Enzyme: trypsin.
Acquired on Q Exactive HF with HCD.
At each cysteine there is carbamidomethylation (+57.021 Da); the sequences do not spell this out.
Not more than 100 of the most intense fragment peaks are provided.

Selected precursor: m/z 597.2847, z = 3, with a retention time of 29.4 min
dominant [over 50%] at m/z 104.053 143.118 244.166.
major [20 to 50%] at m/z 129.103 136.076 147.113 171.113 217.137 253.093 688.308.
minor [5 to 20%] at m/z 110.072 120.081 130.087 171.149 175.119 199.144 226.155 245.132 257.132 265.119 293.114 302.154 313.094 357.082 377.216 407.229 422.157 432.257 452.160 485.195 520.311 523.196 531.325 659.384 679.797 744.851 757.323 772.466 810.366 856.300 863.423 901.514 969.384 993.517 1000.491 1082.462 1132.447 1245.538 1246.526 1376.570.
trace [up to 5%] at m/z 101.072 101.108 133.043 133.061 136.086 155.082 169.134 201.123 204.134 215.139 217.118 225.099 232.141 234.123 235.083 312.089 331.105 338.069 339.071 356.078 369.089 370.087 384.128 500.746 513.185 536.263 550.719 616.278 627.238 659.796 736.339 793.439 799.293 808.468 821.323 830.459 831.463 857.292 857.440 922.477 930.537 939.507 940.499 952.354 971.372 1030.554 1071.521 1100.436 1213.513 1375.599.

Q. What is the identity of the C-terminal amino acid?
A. K = lysine.

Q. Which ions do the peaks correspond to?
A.
mz,ion
244.166,y2
104.053,Imm-M
143.118,a2
136.076,Imm-Y
217.137,int. LM-CO
171.113,b2
688.308,y12^2
129.103,y1-H2O
147.113,y1
744.851,y13^2
226.155,y2-H2O
302.154,b3
407.229,y3
1000.491,y8
110.072,Imm-H
130.087,y1-NH3
863.423,y7
810.366,y14^2
679.797,y12-NH3^2
245.132,int. LM
520.311,y4
616.278,y10^2
500.746,y8^2
101.108,Imm-K
133.043,Imm-C(cam)
736.339,y13-NH3^2
659.796,y11^2
1071.521,y9
536.263,y9^2
1375.599,y12

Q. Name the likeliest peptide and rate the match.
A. GLMLGSCAHNNDIYPK - 0.99
Probably co-isolated: YEELQVTVGR/2 at m/z 597.31, with y1 175.119, y2 232.141, b2 293.114, b3 422.157, y4 432.257, y5 531.325, y6 659.384, y7 772.466, y8 901.514, y9 1030.554